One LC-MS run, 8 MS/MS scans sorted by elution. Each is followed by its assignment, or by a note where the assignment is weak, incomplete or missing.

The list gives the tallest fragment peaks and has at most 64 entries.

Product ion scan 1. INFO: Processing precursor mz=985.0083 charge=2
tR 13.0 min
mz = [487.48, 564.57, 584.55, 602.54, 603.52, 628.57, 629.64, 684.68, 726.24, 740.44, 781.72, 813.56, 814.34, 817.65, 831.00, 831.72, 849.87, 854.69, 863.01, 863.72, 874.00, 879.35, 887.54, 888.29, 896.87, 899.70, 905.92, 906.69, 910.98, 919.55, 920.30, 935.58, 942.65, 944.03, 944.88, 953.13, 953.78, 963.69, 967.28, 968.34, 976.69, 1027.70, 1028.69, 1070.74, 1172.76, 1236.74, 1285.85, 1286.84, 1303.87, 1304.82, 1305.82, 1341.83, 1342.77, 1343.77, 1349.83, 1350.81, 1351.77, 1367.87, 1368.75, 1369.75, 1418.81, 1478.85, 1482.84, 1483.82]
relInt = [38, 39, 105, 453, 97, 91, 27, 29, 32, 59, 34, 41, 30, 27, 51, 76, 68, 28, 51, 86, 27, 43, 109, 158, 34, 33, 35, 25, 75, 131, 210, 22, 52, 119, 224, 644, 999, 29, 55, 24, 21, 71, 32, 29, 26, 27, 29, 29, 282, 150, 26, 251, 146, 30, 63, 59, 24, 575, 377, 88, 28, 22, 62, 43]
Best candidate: SALSKDPNEKRDHM[Oxidation]VLL
Match confidence: confident
Elemental formula: C83H141N25O28S
Precursor neutral mass: 1968.002 Da
Fragment assignments: b5 at 487.48, b6-H2O at 584.55, b6 at 602.54, b6 13C at 603.52, y5 at 628.57, y5 13C at 629.64, y11^2 at 684.68, b8 at 813.56, y7 at 899.70, b16^2 at 919.55, b9 at 942.65, y8 at 1027.70, y8 13C at 1028.69, b10 at 1070.74, b12 at 1341.83, b12 13C at 1342.77, y11-H2O at 1349.83, y11 at 1367.87, y11 13C at 1368.75, b13 at 1478.85, y12 at 1482.84, y12 13C at 1483.82

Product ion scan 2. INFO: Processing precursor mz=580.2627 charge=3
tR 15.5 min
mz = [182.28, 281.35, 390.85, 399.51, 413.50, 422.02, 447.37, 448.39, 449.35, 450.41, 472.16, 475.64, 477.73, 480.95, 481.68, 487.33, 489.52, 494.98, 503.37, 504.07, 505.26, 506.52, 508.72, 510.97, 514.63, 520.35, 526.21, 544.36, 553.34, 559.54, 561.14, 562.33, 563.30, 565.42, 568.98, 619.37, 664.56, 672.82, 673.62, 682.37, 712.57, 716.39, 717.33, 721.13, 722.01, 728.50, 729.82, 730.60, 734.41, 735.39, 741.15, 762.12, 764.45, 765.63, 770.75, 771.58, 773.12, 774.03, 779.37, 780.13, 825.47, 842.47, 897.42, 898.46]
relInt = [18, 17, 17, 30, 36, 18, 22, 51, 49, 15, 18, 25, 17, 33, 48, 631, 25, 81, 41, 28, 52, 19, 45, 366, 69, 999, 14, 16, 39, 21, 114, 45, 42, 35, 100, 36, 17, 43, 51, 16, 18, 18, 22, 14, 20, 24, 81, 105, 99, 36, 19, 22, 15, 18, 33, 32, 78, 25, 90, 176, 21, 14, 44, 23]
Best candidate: GHKLEYNYN[Deamidated]SHNVY
Match confidence: probable
Elemental formula: C78H107N21O25
Precursor neutral mass: 1737.766 Da
Fragment assignments: b12^3 at 487.33, b8^2 at 503.37, b13^3 at 520.35, b9^2 at 561.14, b5 at 565.42, y5 at 619.37, b11^2 at 672.82, b6 at 728.50, b12^2 at 729.82, y6 at 734.41, y6 13C at 735.39, y12^2 at 773.12, b13^2 at 779.37, y7 at 897.42, y7 13C at 898.46

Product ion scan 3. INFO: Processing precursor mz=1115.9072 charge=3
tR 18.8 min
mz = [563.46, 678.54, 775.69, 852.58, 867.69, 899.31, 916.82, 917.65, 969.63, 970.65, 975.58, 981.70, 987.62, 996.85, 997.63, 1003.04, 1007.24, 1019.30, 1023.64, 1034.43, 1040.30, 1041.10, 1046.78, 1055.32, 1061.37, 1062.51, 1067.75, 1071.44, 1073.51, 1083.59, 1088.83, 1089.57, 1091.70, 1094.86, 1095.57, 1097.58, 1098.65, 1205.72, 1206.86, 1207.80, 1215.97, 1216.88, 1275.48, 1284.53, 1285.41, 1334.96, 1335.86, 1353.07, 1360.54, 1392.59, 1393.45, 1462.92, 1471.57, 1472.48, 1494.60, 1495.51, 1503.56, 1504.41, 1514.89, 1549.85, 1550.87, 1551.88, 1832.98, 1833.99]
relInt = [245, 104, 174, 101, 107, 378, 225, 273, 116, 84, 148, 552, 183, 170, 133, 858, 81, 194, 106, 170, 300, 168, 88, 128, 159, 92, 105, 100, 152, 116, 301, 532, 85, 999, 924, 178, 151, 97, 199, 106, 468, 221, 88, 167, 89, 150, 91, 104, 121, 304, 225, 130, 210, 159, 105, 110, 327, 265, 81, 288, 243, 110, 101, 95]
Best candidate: KVLPGM[Oxidation]HHPIQMKPADSEKNNAVEDRKLF
Match confidence: likely
Also possible: KVLPGMHHPIQM[Oxidation]KPADSEKNNAVEDRKLF (unlikely)
These differ only in where the modification sits.
Precursor neutral mass: 3344.700 Da
Fragment assignments (first sequence): y4 at 563.46, y5 at 678.54, y13^2 at 775.69, b16^2 at 899.31, b18^2 at 1007.24, y27^3 at 1040.30, y18^2 at 1046.78, b19^2 at 1071.44, y28^3 or y9-H2O at 1073.51, y9 at 1091.70, y10 at 1205.72, y21-H2O^2 at 1206.86, y21^2 at 1215.97, y22^2 at 1284.53, b24^2 at 1334.96, y23^2 at 1353.07, b25^2 at 1392.59, y12 at 1462.92, y26^2 at 1503.56, y13 at 1549.85, y13 13C at 1550.87, y16 at 1832.98, y16 13C at 1833.99

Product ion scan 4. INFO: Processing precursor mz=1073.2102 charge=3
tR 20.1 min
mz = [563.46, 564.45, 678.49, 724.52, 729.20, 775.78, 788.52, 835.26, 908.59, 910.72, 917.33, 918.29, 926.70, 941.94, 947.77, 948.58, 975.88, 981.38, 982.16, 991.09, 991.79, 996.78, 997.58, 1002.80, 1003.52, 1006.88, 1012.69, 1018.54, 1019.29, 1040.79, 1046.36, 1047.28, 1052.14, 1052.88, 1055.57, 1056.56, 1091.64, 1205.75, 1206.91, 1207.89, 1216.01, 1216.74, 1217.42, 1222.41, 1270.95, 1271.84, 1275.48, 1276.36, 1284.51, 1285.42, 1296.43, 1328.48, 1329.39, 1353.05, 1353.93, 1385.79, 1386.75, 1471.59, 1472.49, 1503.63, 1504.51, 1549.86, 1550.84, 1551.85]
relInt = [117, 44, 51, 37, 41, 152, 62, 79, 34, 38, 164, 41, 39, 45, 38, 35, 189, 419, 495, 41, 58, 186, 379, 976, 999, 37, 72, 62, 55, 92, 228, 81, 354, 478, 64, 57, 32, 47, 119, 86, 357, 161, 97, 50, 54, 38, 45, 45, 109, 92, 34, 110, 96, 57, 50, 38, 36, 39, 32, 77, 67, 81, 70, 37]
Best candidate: VLPGM[Oxidation]HHPIQMKPADSEKNNAVEDRKLF
Match confidence: probable
Elemental formula: C140H225N41O42S2
Precursor neutral mass: 3216.609 Da
Fragment assignments: y4 at 563.46, y4 13C at 564.45, y5 at 678.49, y13^2 at 775.78, b7 at 788.52, y16^2 at 917.33, y17^2 at 981.38, y26^3 at 1002.80, y18^2 at 1046.36, y9 at 1091.64, y10 at 1205.75, y21^2 at 1216.01, y22^2 at 1284.51, b24^2 at 1328.48, b12 at 1385.79, b12 13C at 1386.75, y13 at 1549.86, y13 13C at 1550.84

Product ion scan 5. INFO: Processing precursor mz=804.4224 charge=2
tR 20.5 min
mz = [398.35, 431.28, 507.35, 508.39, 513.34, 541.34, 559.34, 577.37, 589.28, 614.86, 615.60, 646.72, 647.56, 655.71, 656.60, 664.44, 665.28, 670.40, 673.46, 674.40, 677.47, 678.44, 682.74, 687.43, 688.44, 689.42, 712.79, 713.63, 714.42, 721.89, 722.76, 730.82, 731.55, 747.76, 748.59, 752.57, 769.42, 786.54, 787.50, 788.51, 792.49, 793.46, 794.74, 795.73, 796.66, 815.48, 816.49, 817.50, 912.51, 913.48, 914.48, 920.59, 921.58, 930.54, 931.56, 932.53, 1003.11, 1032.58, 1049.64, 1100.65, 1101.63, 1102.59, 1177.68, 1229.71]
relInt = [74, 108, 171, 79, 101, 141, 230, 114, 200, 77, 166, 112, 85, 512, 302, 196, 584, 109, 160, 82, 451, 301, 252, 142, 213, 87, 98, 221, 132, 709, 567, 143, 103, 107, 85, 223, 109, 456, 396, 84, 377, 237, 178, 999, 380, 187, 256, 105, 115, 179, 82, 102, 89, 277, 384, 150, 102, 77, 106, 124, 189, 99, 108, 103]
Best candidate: IMADKQ[Deamidated]KN[Deamidated]GIKVNF
Match confidence: possible
Also possible: IMADKQKN[Deamidated]GIKVN[Deamidated]F (possible)
These differ only in where the modification sits.
Precursor neutral mass: 1606.830 Da
Fragment assignments (first sequence): b4 at 431.28, y4 at 507.35, y4 13C at 508.39, b5-H2O at 541.34, b5 at 559.34, b6-H2O at 670.40, y6 at 677.47, b6 at 688.44, b6 13C at 689.42, b13^2 at 721.89, y7 at 792.49, y7 13C at 793.46, precursor-H2O^2 at 795.73, b7 at 816.49, b7 13C at 817.50, b8-H2O at 913.48, y8 at 920.59, b8 at 931.56, b8 13C at 932.53, y9-NH3 at 1032.58, y9 at 1049.64, b10 at 1101.63, b10 13C at 1102.59, y10 at 1177.68, b11 at 1229.71

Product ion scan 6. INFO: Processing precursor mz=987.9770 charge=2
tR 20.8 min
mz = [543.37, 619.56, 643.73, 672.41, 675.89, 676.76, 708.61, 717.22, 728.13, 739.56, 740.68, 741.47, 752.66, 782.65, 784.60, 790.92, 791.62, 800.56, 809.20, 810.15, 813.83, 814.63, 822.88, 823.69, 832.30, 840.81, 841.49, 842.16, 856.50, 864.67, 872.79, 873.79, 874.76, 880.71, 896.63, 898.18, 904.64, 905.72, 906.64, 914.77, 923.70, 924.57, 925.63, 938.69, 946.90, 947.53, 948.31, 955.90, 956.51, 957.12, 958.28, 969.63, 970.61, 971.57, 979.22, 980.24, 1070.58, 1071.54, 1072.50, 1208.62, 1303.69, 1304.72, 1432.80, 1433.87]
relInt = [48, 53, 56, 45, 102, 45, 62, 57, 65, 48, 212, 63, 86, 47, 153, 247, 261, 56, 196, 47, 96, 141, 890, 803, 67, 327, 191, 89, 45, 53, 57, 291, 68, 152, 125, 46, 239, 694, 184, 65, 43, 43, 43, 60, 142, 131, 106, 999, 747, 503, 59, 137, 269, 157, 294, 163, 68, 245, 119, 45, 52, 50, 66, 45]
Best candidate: SKDPN[Deamidated]EKRDHM[Oxidation]VLLEF
Match confidence: probable
Elemental formula: C85H135N23O29S
Precursor neutral mass: 1973.939 Da
Fragment assignments: b5 at 543.37, b6 at 672.41, b13^2 at 784.60, b7 at 800.56, y13^2 at 822.88, b14^2 at 840.81, y14^2 at 880.71, y7 at 904.64, b15^2 at 905.72, b8-H2O at 938.69, b8 at 956.51, precursor-H2O^2 at 979.22, b9 at 1071.54, b9 13C at 1072.50, b10 at 1208.62, y10 at 1303.69, y10 13C at 1304.72, y11 at 1432.80, y11 13C at 1433.87

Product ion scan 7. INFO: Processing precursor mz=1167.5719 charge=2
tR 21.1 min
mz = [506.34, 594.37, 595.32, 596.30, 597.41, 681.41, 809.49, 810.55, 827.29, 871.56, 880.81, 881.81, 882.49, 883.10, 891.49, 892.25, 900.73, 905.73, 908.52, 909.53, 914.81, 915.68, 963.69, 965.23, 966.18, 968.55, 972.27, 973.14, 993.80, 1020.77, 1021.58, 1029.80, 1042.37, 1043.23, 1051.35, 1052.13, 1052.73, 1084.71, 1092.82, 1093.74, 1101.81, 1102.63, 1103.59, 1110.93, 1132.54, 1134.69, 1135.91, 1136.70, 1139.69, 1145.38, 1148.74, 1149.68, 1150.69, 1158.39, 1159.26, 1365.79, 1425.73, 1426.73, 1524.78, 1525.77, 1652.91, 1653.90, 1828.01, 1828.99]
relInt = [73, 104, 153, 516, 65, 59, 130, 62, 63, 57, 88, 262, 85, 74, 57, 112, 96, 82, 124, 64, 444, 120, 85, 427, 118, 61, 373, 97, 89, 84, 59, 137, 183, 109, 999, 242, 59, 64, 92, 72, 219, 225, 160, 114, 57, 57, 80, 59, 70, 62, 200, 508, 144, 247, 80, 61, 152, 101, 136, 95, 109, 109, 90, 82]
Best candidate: FKDDGNYKTRAEVKFEGDTL via the M+1 peak
Match confidence: confident
Elemental formula: C103H157N27O35
Precursor neutral mass: 2333.129 Da (M+1 peak)
Fragment assignments: b4 at 506.34, y6 at 681.41, y7 at 809.49, y7 13C at 810.55, y8-NH3 at 891.49, b15^2 at 900.73, y16-H2O^2 at 905.73, y8 at 908.52, y8 13C at 909.53, y16^2 at 914.81, b16^2 at 965.23, b8 at 968.55, y17^2 at 972.27, b17^2 at 993.80, y18^2 at 1029.80, b18^2 or b9-H2O at 1051.35, b9-NH3 at 1052.73, y19-H2O^2 at 1084.71, b19^2 at 1101.81, precursor-H2O^2 at 1158.39, y12 at 1365.79, b12 at 1425.73, b12 13C at 1426.73, b13 at 1524.78, b13 13C at 1525.77, b14 at 1652.91, b14 13C at 1653.90, y16 at 1828.01, y16 13C at 1828.99

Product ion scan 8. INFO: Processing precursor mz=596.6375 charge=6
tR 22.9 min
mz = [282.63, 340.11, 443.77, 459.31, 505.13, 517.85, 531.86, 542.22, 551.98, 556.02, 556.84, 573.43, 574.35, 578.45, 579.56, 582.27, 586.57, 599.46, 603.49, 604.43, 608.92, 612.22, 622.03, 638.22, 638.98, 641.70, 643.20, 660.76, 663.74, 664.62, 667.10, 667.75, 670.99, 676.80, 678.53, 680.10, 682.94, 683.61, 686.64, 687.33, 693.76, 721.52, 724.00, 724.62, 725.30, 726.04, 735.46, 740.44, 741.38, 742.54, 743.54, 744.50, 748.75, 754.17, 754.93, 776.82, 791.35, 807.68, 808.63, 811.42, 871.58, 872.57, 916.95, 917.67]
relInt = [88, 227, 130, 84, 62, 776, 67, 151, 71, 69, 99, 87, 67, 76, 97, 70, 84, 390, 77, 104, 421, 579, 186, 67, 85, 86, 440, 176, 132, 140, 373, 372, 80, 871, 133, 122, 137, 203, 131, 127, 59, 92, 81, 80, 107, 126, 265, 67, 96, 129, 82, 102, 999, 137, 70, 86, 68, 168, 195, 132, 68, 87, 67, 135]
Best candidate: NMKVLPGMHHPIQMKPADSEKNNAVEDRKLF
Match confidence: confident
Elemental formula: C155H252N46O45S3
Precursor neutral mass: 3573.781 Da
Fragment assignments: b9^2 at 505.13, b5 at 586.57, y10^2 at 603.49, b11^2 at 622.03, y11^2 at 667.75, y5 at 678.53, b6 at 683.61, b7 at 740.44, y6 at 807.68, b8 at 871.58

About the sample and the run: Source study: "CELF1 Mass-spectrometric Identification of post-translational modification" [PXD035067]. Sample species: Homo sapiens. Recorded for this sample: strain: MCF-10A; material: cells, GFP-CELF1 immunoprecipitate gel band; genotype: overexpression of GFP-tagged wild-type CELF1; extract: chymotrypsin digest. Proteins were proteolysed with chymotrypsin. Acquired on Orbitrap Fusion Lumos with CID. Fragment tolerance: 0.5 m/z.